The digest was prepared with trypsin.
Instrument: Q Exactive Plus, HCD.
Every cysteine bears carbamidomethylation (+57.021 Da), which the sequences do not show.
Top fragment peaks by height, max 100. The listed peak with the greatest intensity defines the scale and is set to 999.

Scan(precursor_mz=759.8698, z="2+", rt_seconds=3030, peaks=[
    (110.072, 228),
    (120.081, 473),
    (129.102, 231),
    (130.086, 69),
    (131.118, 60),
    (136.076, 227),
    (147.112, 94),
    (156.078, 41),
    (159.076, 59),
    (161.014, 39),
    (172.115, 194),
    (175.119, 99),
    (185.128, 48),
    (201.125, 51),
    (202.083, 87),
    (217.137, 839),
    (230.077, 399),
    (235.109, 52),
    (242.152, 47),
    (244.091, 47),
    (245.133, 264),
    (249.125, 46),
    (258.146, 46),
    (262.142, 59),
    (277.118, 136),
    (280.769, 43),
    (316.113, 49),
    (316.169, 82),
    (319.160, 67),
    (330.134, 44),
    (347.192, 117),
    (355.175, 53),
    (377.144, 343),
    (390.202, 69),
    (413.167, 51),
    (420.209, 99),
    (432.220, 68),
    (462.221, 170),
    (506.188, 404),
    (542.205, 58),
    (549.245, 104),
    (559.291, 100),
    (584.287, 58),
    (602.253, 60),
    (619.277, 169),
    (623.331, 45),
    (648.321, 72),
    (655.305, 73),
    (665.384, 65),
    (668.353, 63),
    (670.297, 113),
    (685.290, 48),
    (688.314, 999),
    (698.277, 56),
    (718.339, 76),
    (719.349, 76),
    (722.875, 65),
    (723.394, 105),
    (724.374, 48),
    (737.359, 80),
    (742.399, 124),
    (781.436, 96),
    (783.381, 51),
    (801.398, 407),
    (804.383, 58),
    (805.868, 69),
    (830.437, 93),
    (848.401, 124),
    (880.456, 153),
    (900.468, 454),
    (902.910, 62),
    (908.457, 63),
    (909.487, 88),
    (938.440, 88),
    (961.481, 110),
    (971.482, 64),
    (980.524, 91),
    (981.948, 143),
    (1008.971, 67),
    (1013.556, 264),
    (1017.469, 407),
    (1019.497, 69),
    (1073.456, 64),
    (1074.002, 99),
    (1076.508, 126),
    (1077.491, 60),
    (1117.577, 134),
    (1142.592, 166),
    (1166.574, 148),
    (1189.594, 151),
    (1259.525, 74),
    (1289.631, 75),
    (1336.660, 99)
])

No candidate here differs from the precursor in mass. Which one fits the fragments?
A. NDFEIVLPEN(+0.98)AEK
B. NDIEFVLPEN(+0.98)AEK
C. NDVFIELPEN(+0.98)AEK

Answer: A, NDFEIVLPEN(+0.98)AEK.

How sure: 99%
Ion assignments:
y6 688.314
Imm-F 120.081
y8 900.468
y7 801.398
b4 506.188
b2 230.077
b3 377.144
y9 1013.556
y1-H2O 129.102
y4 462.221
b5 619.277
y10 1142.592
y3 347.192
y6-H2O 670.297
y1 147.112
a2 202.083
b6 718.339
int. FEI 390.202
y1-NH3 130.086
int. PEN(+0.98)AE 542.205
y7-H2O 783.381
int. PEN(+0.98)A 413.167
int. EN(+0.98)A 316.113
y2-H2O 258.146